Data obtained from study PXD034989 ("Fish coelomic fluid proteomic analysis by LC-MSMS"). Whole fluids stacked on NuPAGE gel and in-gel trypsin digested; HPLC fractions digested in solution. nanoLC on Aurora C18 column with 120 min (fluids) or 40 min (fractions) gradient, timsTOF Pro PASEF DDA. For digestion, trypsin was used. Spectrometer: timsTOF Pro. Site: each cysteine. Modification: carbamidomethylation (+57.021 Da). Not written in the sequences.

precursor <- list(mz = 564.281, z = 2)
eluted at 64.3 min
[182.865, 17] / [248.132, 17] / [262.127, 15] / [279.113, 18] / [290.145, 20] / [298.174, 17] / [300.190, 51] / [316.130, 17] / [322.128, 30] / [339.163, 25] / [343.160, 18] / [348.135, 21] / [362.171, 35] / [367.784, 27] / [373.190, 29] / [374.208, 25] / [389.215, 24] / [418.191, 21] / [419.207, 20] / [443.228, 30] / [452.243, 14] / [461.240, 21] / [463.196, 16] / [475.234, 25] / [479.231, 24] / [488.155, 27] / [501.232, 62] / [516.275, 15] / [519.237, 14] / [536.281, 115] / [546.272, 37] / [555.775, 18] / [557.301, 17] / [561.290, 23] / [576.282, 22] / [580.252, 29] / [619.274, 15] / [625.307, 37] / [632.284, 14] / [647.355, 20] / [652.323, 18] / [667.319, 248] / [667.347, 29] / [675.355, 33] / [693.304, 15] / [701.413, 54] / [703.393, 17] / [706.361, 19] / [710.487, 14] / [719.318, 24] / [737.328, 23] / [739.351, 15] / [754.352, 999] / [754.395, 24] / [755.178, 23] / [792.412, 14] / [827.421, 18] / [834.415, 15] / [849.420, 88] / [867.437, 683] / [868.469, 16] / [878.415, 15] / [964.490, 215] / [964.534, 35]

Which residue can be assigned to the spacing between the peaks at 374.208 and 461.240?
Between the peaks lies a gap of 87.032, matching serine (S), for which the residue mass is 87.032.

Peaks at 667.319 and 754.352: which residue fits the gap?
The spacing of 87.033 matches serine (S), whose residue mass is 87.032.

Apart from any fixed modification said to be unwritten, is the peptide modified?
None to report.

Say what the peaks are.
{"290.145": "y2", "389.215": "y3", "536.281": "y4", "667.319": "y5", "754.352": "y6", "867.437": "y7", "964.490": "y8", "374.208": "b3", "461.240": "b4", "739.351": "b6", "737.328": "y6-NH3", "849.420": "y7-H2O", "443.228": "b4-H2O", "555.775": "precursor-NH3++", "279.113": "int. MF", "298.174": "int. PLS", "362.171": "int. FVD", "479.231": "int. LSMF", "576.282": "int. PLSMF", "675.355": "int. PLSMFV"}

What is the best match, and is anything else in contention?
YPLSMFVDR
Estimated probability: 99%

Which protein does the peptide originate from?
Alpha-2-antiplasmin (serpinf2a, A0A6P6IUX1, Carassius auratus), residues 229 to 237; number of other genes with the same peptide: 2.